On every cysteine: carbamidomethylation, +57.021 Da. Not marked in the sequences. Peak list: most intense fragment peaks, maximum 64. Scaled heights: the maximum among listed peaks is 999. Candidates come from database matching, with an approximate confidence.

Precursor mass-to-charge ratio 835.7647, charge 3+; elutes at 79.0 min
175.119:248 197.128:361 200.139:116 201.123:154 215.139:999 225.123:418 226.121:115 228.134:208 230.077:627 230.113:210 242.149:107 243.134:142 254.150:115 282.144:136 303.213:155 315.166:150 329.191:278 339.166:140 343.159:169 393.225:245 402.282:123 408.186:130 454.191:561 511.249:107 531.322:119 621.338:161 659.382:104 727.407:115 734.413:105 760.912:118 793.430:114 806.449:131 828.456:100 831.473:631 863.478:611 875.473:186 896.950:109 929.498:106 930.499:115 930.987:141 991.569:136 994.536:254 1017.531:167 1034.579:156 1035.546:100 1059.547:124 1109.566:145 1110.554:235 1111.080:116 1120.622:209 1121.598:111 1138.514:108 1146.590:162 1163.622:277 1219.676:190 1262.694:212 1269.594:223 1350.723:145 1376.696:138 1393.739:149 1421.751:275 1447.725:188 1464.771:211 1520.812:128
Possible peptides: unknown

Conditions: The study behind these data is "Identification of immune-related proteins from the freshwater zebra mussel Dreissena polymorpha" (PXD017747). Sampled organism(s): Dreissena polymorpha. The proteins underwent trypsin digestion. Instrument = Q Exactive HF.